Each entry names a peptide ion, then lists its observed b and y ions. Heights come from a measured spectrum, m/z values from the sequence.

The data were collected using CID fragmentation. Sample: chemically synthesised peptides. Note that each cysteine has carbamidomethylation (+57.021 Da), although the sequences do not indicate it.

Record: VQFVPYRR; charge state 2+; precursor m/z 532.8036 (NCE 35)
175.119|320 <y1>,228.134|719 <b2>,296.172|260 <y4 2+>,331.220|40 <y2>,
345.706|180 <y5 2+>,375.203|969 <b3>,419.240|440 <y6 2+>,474.271|340 <b4>,
483.269|290 <y7 2+>,494.283|60 <y3>,571.324|90 <b5>,591.336|999 <y4>,
690.405|180 <y5>,734.387|40 <b6>,837.473|360 <y6>,890.488|340 <b7>

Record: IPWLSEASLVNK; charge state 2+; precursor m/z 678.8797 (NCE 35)
211.144|20 <b2>,261.156|50 <y2>,360.224|30 <y3>,397.223|170 <b3>,
473.308|30 <y4>,510.307|70 <b4>,560.340|70 <y5>,573.811|70 <y10 2+>,
597.340|30 <b5>,622.338|999 <y11 2+>,631.377|110 <y6>,726.382|20 <b6>,
760.420|80 <y7>,797.419|30 <b7>,847.452|509 <y8>,884.451|50 <b8>,
960.536|260 <y9>,997.535|30 <b9>,1096.604|80 <b10>,1146.615|260 <y10>,
1210.647|130 <b11>,1243.668|30 <y11>

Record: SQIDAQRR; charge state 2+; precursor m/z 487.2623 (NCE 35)
175.119|509 <y1>,216.098|440 <b2>,265.662|999 <y4 2+>,323.175|60 <y5 2+>,
329.182|110 <b3>,331.220|110 <y2>,379.717|150 <y6 2+>,400.206|40 <b7 2+>,
443.746|180 <y7 2+>,444.209|150 <b4>,459.279|130 <y3>,515.246|20 <b5>,
530.316|350 <y4>,643.305|60 <b6>,645.343|110 <y5>,758.427|50 <y6>,
799.406|300 <b7>

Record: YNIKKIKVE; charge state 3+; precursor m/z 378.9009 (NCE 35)
148.060|100 <y1>,244.658|80 <y4 2+>,247.129|80 <y2>,260.150|10 <b4 2+>,
278.114|270 <b2>,308.705|170 <y5 2+>,324.197|90 <b5 2+>,372.753|639 <y6 2+>,
391.198|50 <b3>,429.295|509 <y7 2+>,444.787|60 <b7 2+>,486.316|999 <y8 2+>,
488.308|250 <y4>,494.321|110 <b8 2+>,519.293|20 <b4>,616.403|120 <y5>,
647.388|30 <b5>,744.498|30 <y6>

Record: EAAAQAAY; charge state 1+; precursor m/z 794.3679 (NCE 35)
272.124|40 <b3>,343.161|70 <b4>,452.214|70 <y4>,471.220|160 <b5>,
523.251|50 <y5>,542.257|410 <b6>,594.288|50 <y6>,613.294|999 <b7>,
665.325|10 <y7>

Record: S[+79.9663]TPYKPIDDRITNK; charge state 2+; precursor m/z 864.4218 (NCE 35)
261.156|50 <y2>,362.203|40 <y3>,431.225|90 <y7 2+>,475.287|40 <y4>,
487.767|10 <y8 2+>,529.169|110 <b4>,536.293|10 <y9 2+>,600.341|80 <y10 2+>,
631.389|300 <y5>,657.264|50 <b5>,681.872|20 <y11 2+>,730.399|999 <y12 2+>,
734.348|130 <b12 2+>,746.416|649 <y6>,754.317|10 <b6>,780.923|519 <y13 2+>,
791.369|210 <b13 2+>,982.428|270 <b8>,1071.579|669 <y9>,1097.455|100 <b9>,
1199.674|110 <y10>,1253.556|10 <b10>,1362.738|80 <y11>,1366.640|20 <b11>,
1467.688|20 <b12>

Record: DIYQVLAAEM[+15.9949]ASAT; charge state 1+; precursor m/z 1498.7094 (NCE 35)
732.393|38 <b6>,767.324|38 <y8>,803.430|115 <b7>,874.467|211 <b8>,
880.408|38 <y9>,1003.509|230 <b9>,1150.545|288 <b10>,1221.582|999 <b11>,
1308.614|403 <b12>,1379.651|884 <b13>

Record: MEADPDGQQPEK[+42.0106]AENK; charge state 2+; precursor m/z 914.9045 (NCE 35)
332.127|10 <b3>,447.154|60 <b4>,461.235|40 <y4>,631.341|30 <y5>,
659.234|60 <b6>,691.831|999 <y12 2+>,716.256|20 <b7>,749.344|90 <y13 2+>,
784.863|60 <y14 2+>,844.314|60 <b8>,857.436|220 <y7>,972.373|140 <b9>,
985.495|50 <y8>,1113.553|20 <y9>,1170.575|100 <y10>,1198.468|20 <b11>,
1285.602|40 <y11>,1368.574|50 <b12>,1382.655|140 <y12>,1439.611|30 <b13>,
1497.682|10 <y13>,1568.719|20 <y14>

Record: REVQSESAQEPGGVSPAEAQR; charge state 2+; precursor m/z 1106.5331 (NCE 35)
374.215|80 <y3>,385.219|10 <b3>,513.278|10 <b4>,600.310|20 <b5>,
671.347|70 <y6>,729.353|150 <b6>,758.379|70 <y7>,816.385|20 <b7>,
857.448|20 <y8>,887.422|40 <b8>,914.469|30 <y9>,971.490|30 <y10>,
1015.480|120 <b9>,1068.543|999 <y11>,1144.523|699 <b10>,1197.586|40 <y12>,
1298.597|30 <b12>,1325.644|30 <y13>,1355.619|30 <b13>,1396.682|40 <y14>,
1454.687|90 <b14>,1483.714|220 <y15>,1541.719|80 <b15>,1612.756|20 <y16>,
1699.788|30 <y17>,1709.809|30 <b17>,1838.852|150 <b18>,1909.889|20 <b19>,
1926.915|40 <y19>

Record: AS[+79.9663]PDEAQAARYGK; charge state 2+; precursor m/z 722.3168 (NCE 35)
367.198|30 <y3>,451.122|20 <b4>,497.259|50 <y9 2+>,523.299|60 <y4>,
580.165|10 <b5>,594.336|250 <y5>,603.299|999 <y11 2+>,793.432|30 <y7>,
864.469|50 <y8>,993.511|80 <y9>,1077.436|20 <b10>